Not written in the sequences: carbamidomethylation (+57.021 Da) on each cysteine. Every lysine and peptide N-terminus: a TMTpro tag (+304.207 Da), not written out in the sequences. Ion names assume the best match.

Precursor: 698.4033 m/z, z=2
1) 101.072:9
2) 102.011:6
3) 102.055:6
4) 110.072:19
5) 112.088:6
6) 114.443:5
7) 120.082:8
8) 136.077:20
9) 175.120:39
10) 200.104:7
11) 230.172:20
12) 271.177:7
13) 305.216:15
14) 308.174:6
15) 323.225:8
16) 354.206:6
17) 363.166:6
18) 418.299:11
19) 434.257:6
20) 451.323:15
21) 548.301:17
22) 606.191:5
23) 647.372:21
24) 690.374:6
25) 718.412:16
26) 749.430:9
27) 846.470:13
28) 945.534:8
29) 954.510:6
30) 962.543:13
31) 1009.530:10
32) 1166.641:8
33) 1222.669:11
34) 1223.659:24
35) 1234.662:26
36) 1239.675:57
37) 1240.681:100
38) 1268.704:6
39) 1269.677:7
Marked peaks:
* 101.072 = immonium Q
* 102.055 = immonium E
* 112.088 = immonium R-NH3
* 136.077 = immonium Y
* 175.120 = y1+
* 271.177 = y2-NH3+
* 305.216 = tag ion
* 363.166 = internal-AQY
* 434.257 = b1+
* 548.301 = b2+
* 647.372 = b3+
* 718.412 = b4+
* 749.430 = y6+
* 846.470 = b5+
* 962.543 = y8+
* 1009.530 = b6+
Best hit: ENVAQYVLR (prob. 99%)
Theoretical neutral mass: 1394.7843 Da
Mass error: +5.6 ppm
Matched intensity: 36%
Backbone bonds with an ion: 7 of 8
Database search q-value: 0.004
Species: Mus musculus

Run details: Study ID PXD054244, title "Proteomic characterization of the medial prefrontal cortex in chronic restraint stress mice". Organism: Mus musculus. The proteins underwent trypsin digestion. Instrument | Orbitrap Fusion Lumos.